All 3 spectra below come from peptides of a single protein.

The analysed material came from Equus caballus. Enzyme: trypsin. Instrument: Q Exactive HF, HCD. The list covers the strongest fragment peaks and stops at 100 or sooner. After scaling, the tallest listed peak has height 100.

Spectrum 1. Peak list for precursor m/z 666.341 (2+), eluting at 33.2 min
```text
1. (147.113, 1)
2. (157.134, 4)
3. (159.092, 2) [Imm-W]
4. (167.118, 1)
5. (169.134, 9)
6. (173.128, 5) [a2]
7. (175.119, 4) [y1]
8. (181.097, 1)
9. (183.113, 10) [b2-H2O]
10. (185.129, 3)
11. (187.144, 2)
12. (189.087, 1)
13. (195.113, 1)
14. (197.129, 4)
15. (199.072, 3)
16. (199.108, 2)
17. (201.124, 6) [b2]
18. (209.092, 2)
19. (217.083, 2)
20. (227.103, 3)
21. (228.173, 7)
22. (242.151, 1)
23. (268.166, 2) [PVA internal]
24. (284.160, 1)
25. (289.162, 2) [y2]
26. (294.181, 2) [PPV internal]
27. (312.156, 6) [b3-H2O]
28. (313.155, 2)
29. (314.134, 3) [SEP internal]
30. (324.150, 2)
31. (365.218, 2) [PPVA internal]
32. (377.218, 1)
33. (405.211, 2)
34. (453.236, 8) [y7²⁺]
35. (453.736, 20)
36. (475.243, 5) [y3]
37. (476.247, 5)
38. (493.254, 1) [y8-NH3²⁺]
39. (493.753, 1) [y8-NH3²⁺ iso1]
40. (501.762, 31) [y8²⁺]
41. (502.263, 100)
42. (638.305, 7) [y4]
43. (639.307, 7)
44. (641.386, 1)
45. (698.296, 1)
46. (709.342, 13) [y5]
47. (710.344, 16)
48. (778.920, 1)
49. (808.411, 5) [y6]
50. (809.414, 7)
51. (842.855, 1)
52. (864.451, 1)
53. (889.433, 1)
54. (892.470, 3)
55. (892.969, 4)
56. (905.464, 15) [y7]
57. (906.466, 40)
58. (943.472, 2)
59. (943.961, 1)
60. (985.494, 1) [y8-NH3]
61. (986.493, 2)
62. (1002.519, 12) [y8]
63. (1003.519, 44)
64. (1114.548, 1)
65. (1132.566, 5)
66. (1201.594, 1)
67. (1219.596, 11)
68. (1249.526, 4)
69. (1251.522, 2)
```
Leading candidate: ISEPPVAYWNR
Estimated probability: 99%
Runners-up: nothing close

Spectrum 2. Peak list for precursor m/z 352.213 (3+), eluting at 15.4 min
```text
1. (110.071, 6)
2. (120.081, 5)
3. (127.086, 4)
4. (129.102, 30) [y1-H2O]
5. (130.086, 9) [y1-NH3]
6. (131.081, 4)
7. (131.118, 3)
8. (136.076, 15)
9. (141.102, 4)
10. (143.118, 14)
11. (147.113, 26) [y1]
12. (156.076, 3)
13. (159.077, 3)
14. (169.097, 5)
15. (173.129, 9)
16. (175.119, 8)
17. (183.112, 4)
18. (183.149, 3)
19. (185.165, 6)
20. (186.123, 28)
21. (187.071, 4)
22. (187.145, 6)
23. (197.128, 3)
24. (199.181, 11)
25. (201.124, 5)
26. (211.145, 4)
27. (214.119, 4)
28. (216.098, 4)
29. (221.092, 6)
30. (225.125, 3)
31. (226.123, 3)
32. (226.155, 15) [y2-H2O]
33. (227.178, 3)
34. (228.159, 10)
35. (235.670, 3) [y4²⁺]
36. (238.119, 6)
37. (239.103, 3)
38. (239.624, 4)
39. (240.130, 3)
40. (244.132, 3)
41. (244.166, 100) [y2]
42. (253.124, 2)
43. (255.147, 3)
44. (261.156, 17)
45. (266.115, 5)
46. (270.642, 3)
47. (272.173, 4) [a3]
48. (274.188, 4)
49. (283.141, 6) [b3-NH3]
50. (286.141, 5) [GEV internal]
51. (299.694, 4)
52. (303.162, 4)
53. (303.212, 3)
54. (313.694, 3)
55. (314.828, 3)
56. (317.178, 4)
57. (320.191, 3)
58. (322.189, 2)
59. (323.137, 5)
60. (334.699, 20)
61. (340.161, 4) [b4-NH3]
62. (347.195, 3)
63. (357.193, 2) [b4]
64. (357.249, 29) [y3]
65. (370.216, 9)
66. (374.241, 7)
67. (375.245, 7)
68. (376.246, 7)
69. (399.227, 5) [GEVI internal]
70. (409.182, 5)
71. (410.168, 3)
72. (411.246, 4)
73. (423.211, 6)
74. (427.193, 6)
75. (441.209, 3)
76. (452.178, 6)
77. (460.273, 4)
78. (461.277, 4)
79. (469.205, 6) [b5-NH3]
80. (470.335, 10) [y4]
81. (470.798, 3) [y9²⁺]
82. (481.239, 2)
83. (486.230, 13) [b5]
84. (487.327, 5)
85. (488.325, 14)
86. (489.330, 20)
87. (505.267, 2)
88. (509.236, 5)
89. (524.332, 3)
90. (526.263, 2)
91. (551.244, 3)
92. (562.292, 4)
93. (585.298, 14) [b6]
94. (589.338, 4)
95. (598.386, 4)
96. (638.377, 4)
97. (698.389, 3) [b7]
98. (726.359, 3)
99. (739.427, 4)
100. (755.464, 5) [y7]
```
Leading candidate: NGKGEVIIPK
Estimated probability: 99%
Runners-up: nothing close

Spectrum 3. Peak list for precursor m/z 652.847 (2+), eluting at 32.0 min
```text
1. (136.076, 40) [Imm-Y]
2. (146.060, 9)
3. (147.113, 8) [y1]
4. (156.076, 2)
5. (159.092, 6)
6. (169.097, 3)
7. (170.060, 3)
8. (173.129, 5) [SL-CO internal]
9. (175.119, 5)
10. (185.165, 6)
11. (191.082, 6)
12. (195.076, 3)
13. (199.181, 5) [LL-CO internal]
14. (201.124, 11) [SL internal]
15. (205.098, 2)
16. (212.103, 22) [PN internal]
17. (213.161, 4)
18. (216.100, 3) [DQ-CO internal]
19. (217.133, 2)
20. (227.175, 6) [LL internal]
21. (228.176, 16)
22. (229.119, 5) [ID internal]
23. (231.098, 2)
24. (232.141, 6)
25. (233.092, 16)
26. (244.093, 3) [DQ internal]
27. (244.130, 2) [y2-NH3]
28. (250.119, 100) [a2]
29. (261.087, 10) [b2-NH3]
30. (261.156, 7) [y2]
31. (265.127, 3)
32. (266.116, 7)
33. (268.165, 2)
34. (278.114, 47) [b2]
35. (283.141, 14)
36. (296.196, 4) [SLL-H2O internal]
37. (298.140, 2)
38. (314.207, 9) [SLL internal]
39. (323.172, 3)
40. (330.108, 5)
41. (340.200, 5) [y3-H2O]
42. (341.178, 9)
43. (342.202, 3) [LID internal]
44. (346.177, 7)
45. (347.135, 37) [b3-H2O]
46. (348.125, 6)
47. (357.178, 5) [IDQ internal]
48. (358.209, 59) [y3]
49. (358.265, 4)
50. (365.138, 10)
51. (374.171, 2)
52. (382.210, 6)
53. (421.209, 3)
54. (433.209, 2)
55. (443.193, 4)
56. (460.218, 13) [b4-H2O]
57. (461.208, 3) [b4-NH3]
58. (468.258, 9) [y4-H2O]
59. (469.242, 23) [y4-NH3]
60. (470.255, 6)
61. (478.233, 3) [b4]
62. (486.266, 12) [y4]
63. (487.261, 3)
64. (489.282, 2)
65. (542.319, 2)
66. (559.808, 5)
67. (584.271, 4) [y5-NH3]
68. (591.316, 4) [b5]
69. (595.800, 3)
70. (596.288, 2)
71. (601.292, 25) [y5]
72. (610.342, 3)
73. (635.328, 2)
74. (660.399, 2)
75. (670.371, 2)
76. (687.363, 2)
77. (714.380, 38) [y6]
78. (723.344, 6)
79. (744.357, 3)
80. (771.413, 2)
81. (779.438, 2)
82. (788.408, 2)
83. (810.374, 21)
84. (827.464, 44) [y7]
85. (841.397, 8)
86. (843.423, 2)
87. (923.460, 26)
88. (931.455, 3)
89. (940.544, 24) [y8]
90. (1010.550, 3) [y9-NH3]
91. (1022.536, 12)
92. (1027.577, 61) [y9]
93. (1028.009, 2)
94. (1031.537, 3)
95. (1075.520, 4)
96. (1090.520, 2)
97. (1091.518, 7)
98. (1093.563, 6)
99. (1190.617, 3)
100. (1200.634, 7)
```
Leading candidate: NYSLLIDQPNK
Estimated probability: 99%
Runners-up: nothing close

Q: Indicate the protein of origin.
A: Hexosyltransferase (B3GNT2, F6XBJ7).

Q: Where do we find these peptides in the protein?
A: NGKGEVIIPK (36-45), ISEPPVAYWNR (51-61), NYSLLIDQPNK (127-137).

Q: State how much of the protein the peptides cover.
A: 32 of the 397 residues, or 8%.